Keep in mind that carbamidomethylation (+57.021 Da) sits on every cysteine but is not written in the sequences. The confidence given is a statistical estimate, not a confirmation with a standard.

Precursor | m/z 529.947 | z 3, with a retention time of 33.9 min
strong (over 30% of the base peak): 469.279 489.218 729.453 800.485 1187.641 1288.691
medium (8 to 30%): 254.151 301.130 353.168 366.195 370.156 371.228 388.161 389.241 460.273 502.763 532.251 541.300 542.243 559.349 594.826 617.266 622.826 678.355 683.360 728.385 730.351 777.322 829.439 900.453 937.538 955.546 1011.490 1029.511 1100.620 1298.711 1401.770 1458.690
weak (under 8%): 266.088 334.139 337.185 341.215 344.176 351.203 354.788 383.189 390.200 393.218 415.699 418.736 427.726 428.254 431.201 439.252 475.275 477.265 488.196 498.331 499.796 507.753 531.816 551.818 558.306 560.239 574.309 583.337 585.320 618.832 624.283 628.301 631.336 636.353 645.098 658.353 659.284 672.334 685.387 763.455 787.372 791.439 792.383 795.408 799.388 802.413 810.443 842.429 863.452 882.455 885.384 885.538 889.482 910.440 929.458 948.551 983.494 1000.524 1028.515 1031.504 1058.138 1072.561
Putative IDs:
- EGITSYHAGLVAELK (0.99)
Formula: C71H114N18O23
Theoretical neutral mass: 1586.8304 Da
Share of listed intensity explained: 45%
Bond coverage: 10 of 14
Stretches of unproven order: E1-G2, G9-L10, E13-K15
Peak annotations:
- y12, 1288.691
- y7, 729.453
- y8, 800.485
- y9²⁺, 469.279
- y11, 1187.641
- y9, 937.538
- y10, 1100.620
- y13, 1401.770
- y4, 460.273
- YH internal, 301.130
- y3-H2O, 371.228
- b10-H2O, 1011.490
- y5, 559.349
- b10, 1029.511
- SYH internal, 388.161
- y3, 389.241
- y11-H2O²⁺, 585.320
- b4-H2O, 383.189

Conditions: Sampled organism(s): Flavobacterium johnsoniae. Digested with trypsin. The instrument was timsTOF Pro.